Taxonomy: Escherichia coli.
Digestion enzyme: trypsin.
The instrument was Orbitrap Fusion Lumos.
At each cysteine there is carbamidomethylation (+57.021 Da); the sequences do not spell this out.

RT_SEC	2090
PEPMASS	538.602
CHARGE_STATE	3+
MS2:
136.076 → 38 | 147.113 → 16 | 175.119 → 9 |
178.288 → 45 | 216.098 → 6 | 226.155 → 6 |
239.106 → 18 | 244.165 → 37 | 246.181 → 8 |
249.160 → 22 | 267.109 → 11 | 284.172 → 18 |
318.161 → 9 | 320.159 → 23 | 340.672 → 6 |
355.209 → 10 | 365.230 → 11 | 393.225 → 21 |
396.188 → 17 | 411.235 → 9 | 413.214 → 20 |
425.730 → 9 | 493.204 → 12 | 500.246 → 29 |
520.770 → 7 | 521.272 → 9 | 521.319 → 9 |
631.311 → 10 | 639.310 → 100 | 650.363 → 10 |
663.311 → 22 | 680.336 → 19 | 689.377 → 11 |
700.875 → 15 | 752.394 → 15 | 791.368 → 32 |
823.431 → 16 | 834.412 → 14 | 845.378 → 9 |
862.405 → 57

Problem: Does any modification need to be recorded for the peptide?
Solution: Modifications to report: none.

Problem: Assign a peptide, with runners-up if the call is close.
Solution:
* DRIDYQALPEHEK (confidence 99%)

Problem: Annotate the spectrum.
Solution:
136.076  imm. Y
147.113  y1
267.109  int(EH)
320.159  y5^2
396.188  b6^2
413.214  y3
493.204  int(PEHE)
500.246  b4
639.310  y5
663.311  b5
752.394  y6
791.368  b6
823.431  y7
834.412  a7
845.378  b7-NH3
862.405  b7

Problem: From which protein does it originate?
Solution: Ribonucleoside-diphosphate reductase 1 subunit beta (nrdB, P69925), residues 59 to 71.

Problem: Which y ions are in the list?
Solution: y1, y3, y5, y6 and y7.

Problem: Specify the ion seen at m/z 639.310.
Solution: The m/z 639.310 peak is y5, meaning the last 5 residues (PEHEK), charge 1+.